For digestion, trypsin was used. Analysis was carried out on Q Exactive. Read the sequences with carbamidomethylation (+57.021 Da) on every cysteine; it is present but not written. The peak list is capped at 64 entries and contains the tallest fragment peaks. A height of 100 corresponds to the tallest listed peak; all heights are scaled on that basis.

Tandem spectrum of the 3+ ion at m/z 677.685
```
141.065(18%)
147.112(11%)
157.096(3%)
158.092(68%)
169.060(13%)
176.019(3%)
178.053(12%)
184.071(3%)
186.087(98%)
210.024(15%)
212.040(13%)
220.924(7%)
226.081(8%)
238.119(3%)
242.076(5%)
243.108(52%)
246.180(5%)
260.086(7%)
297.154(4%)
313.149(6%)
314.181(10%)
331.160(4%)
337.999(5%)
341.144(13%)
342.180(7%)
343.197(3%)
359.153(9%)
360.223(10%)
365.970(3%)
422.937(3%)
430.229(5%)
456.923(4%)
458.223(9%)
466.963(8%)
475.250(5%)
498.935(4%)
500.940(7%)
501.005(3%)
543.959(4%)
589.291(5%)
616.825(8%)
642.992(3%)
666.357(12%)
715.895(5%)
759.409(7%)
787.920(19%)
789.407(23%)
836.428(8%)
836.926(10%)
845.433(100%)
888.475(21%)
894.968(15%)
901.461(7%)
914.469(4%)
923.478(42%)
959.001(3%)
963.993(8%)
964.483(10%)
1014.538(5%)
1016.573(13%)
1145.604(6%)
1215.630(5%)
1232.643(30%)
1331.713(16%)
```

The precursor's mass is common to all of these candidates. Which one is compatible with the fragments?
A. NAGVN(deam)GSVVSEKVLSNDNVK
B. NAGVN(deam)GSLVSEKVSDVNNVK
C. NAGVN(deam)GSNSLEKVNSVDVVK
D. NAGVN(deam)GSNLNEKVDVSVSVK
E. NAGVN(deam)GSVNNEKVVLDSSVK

A, peptide NAGVN(deam)GSVVSEKVLSNDNVK.

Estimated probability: 99%
Annotation:
y1 147.112
int(GV) 157.096
a2 158.092
b2-NH3 169.060
b2 186.087
b3-NH3 226.081
int(N(deam)GS-H2O) 242.076
b3 243.108
y2 246.180
int(N(deam)GS) 260.086
a4 314.181
b4 342.180
y3-NH3 343.197
int(VN(deam)GS) 359.153
y3 360.223
y4-NH3 458.223
y4 475.250
y5 589.291
y11(2+) 616.825
y12(2+) 666.357
y13(2+) 715.895
y14(2+) 759.409
y15(2+) 787.920
y7 789.407
y16-NH3(2+) 836.926
y16(2+) 845.433
y8 888.475
y17(2+) 894.968
y18-H2O(2+) 914.469
y18(2+) 923.478
y19(2+) 959.001
y9 1016.573
y10 1145.604
y11 1232.643
y12 1331.713